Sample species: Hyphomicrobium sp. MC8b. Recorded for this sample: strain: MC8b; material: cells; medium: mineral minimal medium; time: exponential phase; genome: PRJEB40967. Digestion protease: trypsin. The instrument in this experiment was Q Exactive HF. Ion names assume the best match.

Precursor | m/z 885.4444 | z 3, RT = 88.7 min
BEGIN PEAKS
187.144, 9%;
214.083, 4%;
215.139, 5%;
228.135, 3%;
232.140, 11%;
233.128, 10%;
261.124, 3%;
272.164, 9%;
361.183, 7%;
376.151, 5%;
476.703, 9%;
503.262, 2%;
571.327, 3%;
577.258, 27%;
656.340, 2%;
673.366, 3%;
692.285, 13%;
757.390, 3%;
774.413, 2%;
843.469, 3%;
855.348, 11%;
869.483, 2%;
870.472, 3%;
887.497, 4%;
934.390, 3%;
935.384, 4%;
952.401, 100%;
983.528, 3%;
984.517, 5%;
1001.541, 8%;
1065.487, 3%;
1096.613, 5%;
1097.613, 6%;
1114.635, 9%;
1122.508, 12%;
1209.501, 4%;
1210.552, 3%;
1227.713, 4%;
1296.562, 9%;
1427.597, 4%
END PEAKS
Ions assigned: 232.140 [y2] | 361.183 [y3] | 1427.597 [y13] | 215.139 [b2] | 774.413 [b8] | 887.497 [b9] | 1001.541 [b11] | 1114.635 [b12] | 1227.713 [b13] | 571.327 [b6-H2O] | 757.390 [b8-NH3] | 869.483 [b9-H2O] | 870.472 [b9-NH3] | 983.528 [b11-H2O] | 984.517 [b11-NH3] | 1096.613 [b12-H2O] | 187.144 [a2] | 228.135 [int(GLG)] | 376.151 [int(PYD)] | 1097.613 [b12-H2O isotope]
Assignment: TLGLGFANIGGLLM[Oxidation]SEGIPYDSAEGR
Est. probability: 90%
Mods: oxidation on M14 | Molecular formula: C116H184N30O39S | Matched intensity: 30% | Bond coverage: 8 of 25 | Protein match: Vitamin B12-dependent ribonucleotide reductase (SAMN04488557_1937, A0A1I7NFM8) | Location: 543-568 | Measured neutral mass: 2653.311 Da